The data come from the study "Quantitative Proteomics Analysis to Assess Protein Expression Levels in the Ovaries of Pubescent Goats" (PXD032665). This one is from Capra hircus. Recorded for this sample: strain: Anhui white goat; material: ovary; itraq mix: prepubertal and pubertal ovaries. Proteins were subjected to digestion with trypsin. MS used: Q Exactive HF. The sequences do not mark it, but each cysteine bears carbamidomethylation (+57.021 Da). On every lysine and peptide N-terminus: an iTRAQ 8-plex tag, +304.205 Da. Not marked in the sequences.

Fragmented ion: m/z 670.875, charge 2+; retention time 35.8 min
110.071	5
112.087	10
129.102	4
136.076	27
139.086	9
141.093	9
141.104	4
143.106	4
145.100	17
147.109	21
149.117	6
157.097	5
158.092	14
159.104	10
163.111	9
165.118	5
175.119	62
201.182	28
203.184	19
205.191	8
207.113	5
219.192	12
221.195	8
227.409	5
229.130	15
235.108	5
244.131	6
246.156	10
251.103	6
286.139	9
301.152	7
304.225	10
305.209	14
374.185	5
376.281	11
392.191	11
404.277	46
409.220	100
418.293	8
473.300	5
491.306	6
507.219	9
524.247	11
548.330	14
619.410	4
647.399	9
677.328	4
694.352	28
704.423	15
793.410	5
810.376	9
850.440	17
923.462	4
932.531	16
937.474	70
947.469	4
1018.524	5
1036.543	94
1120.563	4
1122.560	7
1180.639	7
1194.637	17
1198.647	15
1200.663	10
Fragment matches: [(175.119, "y(1)"), (246.156, "y(2)"), (409.220, "y(3)"), (524.247, "y(4)"), (694.352, "y(6)"), (793.410, "y(7)"), (850.440, "y(8)"), (937.474, "y(9)"), (404.277, "b(1)"), (491.306, "b(2)"), (548.330, "b(3)"), (647.399, "b(4)"), (704.423, "b(5)"), (932.531, "b(7)"), (158.092, "y(1)-17"), (229.130, "y(2)-17"), (392.191, "y(3)-17"), (507.219, "y(4)-17"), (677.328, "y(6)-17"), (473.300, "b(2)-18"), (376.281, "a(1)"), (619.410, "a(4)"), (129.102, "internal-GV-28"), (157.097, "internal-GV"), (207.113, "internal-YA-28"), (235.108, "internal-YA"), (244.131, "internal-SGV"), (286.139, "internal-GID"), (301.152, "internal-SGVG"), (112.087, "immonium R-17"), (136.076, "immonium Y")]
Sequence: VSGVGIDYAR - 0.99
Modified residues: only the fixed ones; Formula: C52[13C]7H97N16[15N]O18; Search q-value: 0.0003; Protein: Thrombospondin-3 (THBS3, A0A452ETB2); Residues: 355-364; Organism: Capra hircus; Residues whose order the peaks leave open: none